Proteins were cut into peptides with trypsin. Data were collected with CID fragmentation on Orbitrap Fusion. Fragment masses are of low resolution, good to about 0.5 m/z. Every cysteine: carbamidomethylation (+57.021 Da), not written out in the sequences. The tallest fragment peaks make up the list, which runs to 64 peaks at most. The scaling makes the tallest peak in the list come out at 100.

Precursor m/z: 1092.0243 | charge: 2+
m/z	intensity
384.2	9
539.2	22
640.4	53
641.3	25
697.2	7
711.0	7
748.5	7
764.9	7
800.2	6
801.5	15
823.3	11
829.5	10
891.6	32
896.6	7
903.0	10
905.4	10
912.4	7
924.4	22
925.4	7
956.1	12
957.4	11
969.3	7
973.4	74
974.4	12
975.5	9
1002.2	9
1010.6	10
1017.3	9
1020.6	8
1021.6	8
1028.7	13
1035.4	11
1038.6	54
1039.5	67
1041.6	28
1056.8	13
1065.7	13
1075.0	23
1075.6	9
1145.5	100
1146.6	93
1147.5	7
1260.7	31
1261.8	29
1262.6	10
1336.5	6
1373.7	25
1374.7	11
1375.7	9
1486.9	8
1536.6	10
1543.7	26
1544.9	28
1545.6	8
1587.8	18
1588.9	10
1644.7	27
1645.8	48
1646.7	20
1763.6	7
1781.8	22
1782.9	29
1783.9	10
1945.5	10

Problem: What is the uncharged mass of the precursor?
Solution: 2182.034 Da; that is (m/z − 1.00728) times 2.

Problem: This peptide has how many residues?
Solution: The peptide has 19 residues.

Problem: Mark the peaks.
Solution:
| m/z | ion |
|---|---|
| 640.4 | y5 |
| 1145.5 | y10 |
| 1260.7 | y11 |
| 1373.7 | y12 |
| 1486.9 | y13 |
| 1587.8 | y14 |
| 1644.7 | y15 |
| 823.3 | y15(2+) |
| 1781.8 | y16 |
| 891.6 | y16(2+) |
| 973.4 | y17(2+) |
| 1041.6 | y18(2+) |
| 539.2 | b4 |
| 697.2 | b6 |
| 1038.6 | b9 |
| 1543.7 | b14 |
| 384.2 | b3-H2O |
| 905.4 | b8-H2O |
| 1020.6 | b9-H2O |
| 1010.6 | a9 |
| 641.3 | y5+i |
| 1261.8 | y11+i |
| 1374.7 | y12+i |
| 1544.9 | b14+i |
| 1588.9 | y14+i |
| 1782.9 | y16+i |

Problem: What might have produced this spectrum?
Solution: THYHGTLIDGSVFDSSYQR (prob. 99%)

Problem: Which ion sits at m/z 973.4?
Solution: The peak at m/z 973.4 is assigned to y17(2+), which represents the last 17 residues (YHGTLIDGSVFDSSYQR), charge 2+.

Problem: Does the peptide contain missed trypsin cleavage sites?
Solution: No.

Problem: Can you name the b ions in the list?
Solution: b4, b6, b9 and b14.

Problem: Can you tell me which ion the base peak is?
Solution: You are looking at y10 at m/z 1145.5, which corresponds to the last 10 residues (GSVFDSSYQR), charge 1+.